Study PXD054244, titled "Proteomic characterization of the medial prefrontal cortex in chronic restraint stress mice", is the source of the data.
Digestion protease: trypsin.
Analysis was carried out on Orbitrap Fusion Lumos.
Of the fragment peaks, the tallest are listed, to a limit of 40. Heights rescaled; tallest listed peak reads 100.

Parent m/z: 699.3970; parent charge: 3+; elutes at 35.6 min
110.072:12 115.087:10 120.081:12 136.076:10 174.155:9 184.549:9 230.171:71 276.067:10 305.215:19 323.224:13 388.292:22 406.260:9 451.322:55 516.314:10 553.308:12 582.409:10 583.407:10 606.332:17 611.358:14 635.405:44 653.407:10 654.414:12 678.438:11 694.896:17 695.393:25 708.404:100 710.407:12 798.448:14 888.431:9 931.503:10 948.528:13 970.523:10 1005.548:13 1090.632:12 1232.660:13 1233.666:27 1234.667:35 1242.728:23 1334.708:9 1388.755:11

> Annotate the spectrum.
451.322 -> y1 +K[TMTpro], 611.358 -> y2 +C[Carbamidomethyl], 708.404 -> y3 +P, 516.314 -> b3^2 +[TMTpro]-K[TMTpro]YM, 1388.755 -> b6 +ELD, 694.896 -> b6^2, 136.076 -> immonium Y, 305.215 -> intact tag, 695.393 -> b6^2 M+1

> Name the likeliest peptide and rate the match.
#1 [TMTpro]-K[TMTpro]YMELDPC[Carbamidomethyl]K[TMTpro] [0.95]

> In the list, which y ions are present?
y1, y2 and y3.

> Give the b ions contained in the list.
b3 and b6.

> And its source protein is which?
RasGAP-activating-like protein 1 (Rasal1, Q9Z268), residues 378 to 386.

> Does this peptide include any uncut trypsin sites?
Yes; the enzyme missed 1, after K1.